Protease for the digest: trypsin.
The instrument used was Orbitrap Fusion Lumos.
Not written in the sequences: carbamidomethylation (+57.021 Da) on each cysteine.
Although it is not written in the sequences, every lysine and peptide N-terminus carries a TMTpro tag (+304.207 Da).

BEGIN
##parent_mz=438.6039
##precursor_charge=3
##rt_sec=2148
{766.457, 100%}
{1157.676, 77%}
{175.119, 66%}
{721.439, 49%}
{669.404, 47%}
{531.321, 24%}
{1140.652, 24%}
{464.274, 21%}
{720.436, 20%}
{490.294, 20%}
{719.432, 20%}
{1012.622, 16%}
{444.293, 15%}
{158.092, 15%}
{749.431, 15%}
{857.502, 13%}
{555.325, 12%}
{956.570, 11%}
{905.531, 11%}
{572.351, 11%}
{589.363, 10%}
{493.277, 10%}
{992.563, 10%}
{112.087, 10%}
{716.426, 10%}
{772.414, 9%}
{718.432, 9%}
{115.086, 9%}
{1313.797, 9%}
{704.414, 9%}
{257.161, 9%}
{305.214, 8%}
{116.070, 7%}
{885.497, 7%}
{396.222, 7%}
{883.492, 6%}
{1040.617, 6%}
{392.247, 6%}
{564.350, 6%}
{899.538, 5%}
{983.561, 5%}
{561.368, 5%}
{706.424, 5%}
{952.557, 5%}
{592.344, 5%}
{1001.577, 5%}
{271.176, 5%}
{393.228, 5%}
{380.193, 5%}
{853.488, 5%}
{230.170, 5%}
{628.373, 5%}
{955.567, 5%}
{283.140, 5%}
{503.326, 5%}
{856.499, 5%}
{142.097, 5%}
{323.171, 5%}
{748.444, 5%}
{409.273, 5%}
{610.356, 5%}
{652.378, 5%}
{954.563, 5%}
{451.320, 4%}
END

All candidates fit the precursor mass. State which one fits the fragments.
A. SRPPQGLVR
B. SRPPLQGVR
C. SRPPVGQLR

A, which is SRPPQGLVR.

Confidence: 0.99
Peak identities: imm. R-NH3 = 112.087; y1-NH3 = 158.092; y1 = 175.119; y2-NH3 = 257.161; internal-PQG = 283.140; tag ion = 305.214; internal-PPQ = 323.171; internal-PPQG = 380.193; b1 = 392.247; internal-PQGL = 396.222; y4 = 444.293; b6++ = 464.274; internal-PPQGL = 493.277; b2-NH3 = 531.321; y5-NH3 = 555.325; y5 = 572.351; internal-PPQGLV = 592.344; b3-NH3 = 628.373; y6-NH3 = 652.378; y6 = 669.404; y7-NH3 = 749.431; y7 = 766.457; b5-NH3 = 853.488; y8-NH3 = 905.531; a7 = 1012.622; b7 = 1040.617; precursor = 1313.797